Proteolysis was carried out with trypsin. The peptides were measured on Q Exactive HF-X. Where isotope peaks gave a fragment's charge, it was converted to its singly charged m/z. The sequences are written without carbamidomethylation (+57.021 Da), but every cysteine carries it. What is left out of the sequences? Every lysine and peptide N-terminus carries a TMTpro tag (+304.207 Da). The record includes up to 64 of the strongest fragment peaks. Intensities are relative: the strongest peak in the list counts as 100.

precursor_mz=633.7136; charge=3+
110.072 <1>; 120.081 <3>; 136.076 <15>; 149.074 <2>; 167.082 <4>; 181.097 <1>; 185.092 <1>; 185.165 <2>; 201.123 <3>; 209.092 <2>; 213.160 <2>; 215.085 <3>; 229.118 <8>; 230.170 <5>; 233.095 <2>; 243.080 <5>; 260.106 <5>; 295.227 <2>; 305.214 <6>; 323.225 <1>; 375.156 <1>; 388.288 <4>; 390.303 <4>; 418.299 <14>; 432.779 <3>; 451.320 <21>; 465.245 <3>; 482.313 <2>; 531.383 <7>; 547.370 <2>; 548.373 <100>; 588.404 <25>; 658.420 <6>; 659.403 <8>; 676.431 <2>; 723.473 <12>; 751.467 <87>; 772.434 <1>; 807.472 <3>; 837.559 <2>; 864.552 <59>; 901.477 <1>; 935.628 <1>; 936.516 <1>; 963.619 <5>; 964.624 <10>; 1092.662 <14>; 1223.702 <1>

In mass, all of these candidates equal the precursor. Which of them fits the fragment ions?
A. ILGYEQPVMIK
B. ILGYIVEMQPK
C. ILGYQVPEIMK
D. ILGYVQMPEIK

Candidate B: ILGYIVEMQPK.

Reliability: confident, 99%
Labelled peaks: y(2) 548.373, b(4) 751.467, b(5) 864.552, b(3) 588.404, y(1) 451.320, imm(Y) 136.076, b(7) 1092.662, b(1) 418.299, a(4) 723.473, y(3)-NH3 659.403, internal VE 229.118, b(2) 531.383, intact tag 305.214, y(3)-H2O 658.420, b(6) 963.619, internal MQ 260.106, a(1) 390.303, y(4) 807.472, internal VE-CO 201.123, internal IV 213.160, y(3) 676.431, internal IV-CO 185.165, y(5) 936.516, b(8) 1223.702, a(6) 935.628